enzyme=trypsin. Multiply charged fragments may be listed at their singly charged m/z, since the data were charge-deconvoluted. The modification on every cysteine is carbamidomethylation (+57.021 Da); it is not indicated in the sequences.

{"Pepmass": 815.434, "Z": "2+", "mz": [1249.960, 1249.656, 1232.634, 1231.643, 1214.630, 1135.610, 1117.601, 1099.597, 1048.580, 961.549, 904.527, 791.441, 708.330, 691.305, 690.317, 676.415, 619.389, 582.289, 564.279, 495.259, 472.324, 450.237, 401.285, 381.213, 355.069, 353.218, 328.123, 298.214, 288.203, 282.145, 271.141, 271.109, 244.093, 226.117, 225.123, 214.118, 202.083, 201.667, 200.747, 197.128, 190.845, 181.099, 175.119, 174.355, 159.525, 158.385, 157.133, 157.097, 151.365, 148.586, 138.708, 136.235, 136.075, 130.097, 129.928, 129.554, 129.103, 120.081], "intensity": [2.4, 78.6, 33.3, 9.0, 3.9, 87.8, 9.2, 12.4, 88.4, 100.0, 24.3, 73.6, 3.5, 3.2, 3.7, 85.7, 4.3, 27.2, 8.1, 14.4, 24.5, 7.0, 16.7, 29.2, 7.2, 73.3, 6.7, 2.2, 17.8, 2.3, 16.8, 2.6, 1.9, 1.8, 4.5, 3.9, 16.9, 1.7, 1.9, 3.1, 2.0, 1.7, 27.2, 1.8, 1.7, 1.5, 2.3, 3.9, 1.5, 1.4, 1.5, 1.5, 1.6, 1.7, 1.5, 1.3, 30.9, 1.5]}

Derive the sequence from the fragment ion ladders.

Precursor record: m/z 815.434 | charge 2+ | neutral mass 1628.853 Da.

y series, reading in from the C-terminus, initial value water plus a proton (19.018):
y1 175.119: +156.101 = R
y2 288.203: +113.084 = L/I
y3 401.285: +113.082 = L/I
y4 472.324: +71.039 = A
y5 619.389: +147.065 = F
y6 676.415: +57.026 = G
y7 791.441: +115.026 = D
y8 904.527: +113.086 = L/I
y9 961.549: +57.022 = G
y10 1048.580: +87.031 = S
y11 1135.610: +87.030 = S
y12 1249.656: +114.046 = N
What remains between the final y ion and the whole peptide (MH+)? 380.20 = an open gap

b series, read from the N-terminus, starting from a proton (1.007):
b? 225.123: +224.116 = an open gap
b? 282.145: +57.022 = G
b? 381.213: +99.068 = V
b? 495.259: +114.046 = N
b? 582.289: +87.030 = S

Putting the steps together: <224.116>GVNSSGLDGFALLR. This is not a full sequence. Mass does not tell L from I, so L stands for either.

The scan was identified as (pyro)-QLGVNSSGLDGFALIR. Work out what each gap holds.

224.116: (pyro)-QL, 224.116 by calculation
Total: 1628.852 Da calculated, 1628.853 Da from the precursor.

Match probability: 0.99
Assignments: 120.081 [immonium F] | 129.103 [int. GV-CO] | 157.097 [int. GV] | 175.119 [y1] | 197.128 [a2] | 202.083 [int. NS] | 214.118 [int. VN] | 225.123 [b2] | 271.141 [int. GVN] | 282.145 [b3] | 288.203 [y2] | 298.214 [int. ALI] | 353.218 [a4] | 381.213 [b4] | 401.285 [y3] | 472.324 [y4] | 495.259 [b5] | 564.279 [b6-H2O] | 582.289 [b6] | 619.389 [y5] | 676.415 [y6] | 708.330 [b8-H2O] | 791.441 [y7] | 904.527 [y8] | 961.549 [y9] | 1048.580 [y10] | 1117.601 [y11-H2O] | 1135.610 [y11] | 1231.643 [y12-H2O] | 1232.634 [y12-NH3] | 1249.656 [y12]